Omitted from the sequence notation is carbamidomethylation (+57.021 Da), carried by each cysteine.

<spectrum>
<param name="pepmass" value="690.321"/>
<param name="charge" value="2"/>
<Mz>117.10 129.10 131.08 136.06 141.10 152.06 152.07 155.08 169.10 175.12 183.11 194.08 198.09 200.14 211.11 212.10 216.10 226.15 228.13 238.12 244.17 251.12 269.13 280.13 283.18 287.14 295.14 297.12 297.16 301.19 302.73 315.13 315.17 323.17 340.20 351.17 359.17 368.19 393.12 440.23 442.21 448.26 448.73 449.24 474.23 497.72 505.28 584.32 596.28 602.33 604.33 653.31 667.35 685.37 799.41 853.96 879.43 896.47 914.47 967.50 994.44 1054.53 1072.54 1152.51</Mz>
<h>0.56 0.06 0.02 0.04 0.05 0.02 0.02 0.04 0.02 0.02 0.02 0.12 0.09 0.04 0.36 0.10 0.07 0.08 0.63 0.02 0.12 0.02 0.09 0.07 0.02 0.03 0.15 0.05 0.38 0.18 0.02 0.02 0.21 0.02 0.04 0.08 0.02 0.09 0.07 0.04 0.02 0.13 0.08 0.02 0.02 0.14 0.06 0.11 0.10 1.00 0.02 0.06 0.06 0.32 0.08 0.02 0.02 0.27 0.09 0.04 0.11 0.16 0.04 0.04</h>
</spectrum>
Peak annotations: 244.17 (y2), 301.19 (y3), 448.26 (y4), 505.28 (y5), 602.33 (y6), 994.44 (y9), 497.72 (y9^2+), 1152.51 (y11), 228.13 (b2), 315.17 (b3), 129.10 (y1-H2O), 226.15 (y2-H2O), 283.18 (y3-H2O), 685.37 (y7-H3PO4), 799.41 (y8-H3PO4), 896.47 (y9-H3PO4), 448.73 (y9-H3PO4^2+), 967.50 (y10-H3PO4), 1054.53 (y11-H3PO4), 211.11 (b2-NH3), 297.16 (b3-H2O), 368.19 (b4-H2O), 200.14 (a2), 141.10 (internal AP-CO), 155.08 (internal PG), 169.10 (internal AP), 198.09 (internal QS-H2O), 212.10 (internal PN), 216.10 (internal QS), 269.13 (internal QSA-H2O), 287.14 (internal QSA), 359.17 (internal PGFG), 393.12 (internal PNT(+79.97))
Peptide matches: {"VQSAPNT(+79.97)PGFGPK": "99%"}
Mods: phosphorylation on T7 | Chemical formula: C58H91N16O21P | Monoisotopic mass: 1378.6282 Da | Explained intensity: 73% | Protein's organism: Neurospora crassa | Stretches of unproven order: V1-Q2, P5-T7, P12-K13

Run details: Biological source: Neurospora crassa. Conditions of this sample: strain: FGSC 2489; genotype: wild type; medium: Vogel's salts, pre-grown on 2% sucrose; treatment: D-xylose; dose: 2 mM; time: 2 minute; extract: IMAC phosphopeptide enrichment. Peptides were produced with trypsin as the protease. The instrument was Q Exactive.